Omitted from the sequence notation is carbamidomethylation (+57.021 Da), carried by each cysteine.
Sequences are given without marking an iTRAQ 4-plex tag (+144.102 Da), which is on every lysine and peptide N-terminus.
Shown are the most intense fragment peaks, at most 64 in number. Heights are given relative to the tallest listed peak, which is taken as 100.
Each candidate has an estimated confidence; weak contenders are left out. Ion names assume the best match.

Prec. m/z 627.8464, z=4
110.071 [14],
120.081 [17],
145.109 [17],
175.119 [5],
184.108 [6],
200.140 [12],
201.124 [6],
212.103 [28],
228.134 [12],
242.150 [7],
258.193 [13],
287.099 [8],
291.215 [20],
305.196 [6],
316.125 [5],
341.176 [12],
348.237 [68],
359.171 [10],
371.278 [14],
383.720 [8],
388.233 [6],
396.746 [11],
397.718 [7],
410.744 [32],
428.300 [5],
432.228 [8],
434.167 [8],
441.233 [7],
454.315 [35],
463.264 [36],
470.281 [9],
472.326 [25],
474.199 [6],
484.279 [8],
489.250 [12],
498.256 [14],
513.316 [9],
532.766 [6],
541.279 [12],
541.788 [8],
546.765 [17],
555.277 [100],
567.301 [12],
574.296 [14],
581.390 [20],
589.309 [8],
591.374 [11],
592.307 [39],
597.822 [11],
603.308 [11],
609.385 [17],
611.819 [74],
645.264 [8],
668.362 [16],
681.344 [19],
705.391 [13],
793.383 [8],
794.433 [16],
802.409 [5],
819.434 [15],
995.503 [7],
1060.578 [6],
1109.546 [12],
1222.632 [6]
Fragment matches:
* 291.215 = y(1)
* 348.237 = y(2)
* 463.264 = y(3)
* 592.307 = y(4)
* 705.391 = y(5)
* 819.434 = y(6)
* 1060.578 = y(9)
* 567.301 = b(4)
* 681.344 = b(5)
* 341.176 = b(5)²⁺
* 794.433 = b(6)
* 397.718 = b(6)²⁺
* 441.233 = b(7)²⁺
* 995.503 = b(8)
* 498.256 = b(8)²⁺
* 1109.546 = b(9)
* 555.277 = b(9)²⁺
* 1222.632 = b(10)
* 611.819 = b(10)²⁺
* 668.362 = b(11)²⁺
* 574.296 = y(4)-H2O
* 802.409 = y(6)-NH3
* 432.228 = b(7)-H2O²⁺
* 489.250 = b(8)-H2O²⁺
* 546.765 = b(9)-NH3²⁺
* 603.308 = b(10)-NH3²⁺
* 200.140 = int NI-CO
* 201.124 = int IS
* 228.134 = int NI
* 242.150 = int IGA
* 316.125 = int SNN
* 110.071 = Imm-H
* 145.109 = whole tag
Assignment: GHLDNISNNLLIGAINIEN(deam)GK [confident, 99%]
Modified residues: deamidation on N19
Mass error: -0.9 ppm
Intensity explained: 63%
Cleavages seen: 15 of 20
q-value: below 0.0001
Protein: Aconitate hydratase, mitochondrial (Aco2, Q99KI0)
Residues: 608-628
Species: Mus musculus
Neutral mass: 2507.356 Da
Residues whose order the peaks leave open: G1-D4, G13-I15

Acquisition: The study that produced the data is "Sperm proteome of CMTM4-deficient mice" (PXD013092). Sample from Mus musculus. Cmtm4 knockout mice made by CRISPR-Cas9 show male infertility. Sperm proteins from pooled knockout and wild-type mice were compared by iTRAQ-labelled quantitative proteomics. The protein sample was treated with trypsin for digestion. The mass spectrometer used for acquisition was Q Exactive.